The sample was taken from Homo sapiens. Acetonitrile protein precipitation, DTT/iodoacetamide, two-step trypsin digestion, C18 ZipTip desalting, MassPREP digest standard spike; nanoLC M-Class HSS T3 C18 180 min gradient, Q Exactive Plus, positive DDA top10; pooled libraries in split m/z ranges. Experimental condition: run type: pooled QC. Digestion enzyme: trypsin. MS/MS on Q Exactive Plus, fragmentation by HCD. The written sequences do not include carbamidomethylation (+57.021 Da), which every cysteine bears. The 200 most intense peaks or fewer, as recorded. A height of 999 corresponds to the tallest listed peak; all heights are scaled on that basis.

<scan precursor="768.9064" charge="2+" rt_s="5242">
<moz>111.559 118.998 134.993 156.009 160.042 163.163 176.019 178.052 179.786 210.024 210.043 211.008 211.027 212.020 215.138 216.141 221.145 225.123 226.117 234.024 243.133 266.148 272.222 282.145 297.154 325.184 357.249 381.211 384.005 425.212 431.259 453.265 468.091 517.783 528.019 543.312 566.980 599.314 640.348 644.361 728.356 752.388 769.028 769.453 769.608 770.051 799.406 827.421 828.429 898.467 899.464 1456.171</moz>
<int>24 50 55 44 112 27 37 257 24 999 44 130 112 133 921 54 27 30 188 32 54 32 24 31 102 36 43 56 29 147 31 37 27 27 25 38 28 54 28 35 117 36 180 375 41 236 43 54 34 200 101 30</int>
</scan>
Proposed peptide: APPSVFAEVPQAQPV
Assignment confidence: 0.80
Assignments:
- 215.138: y2
- 898.467: b9
- 425.212: int PQAQ
- 297.154: int PQA
- 899.464: b9+i
- 381.211: int PPSV
- 599.314: b6
- 216.141: y2+i
- 799.406: b8
- 325.184: y3-H2O
- 266.148: b3
- 282.145: int PPS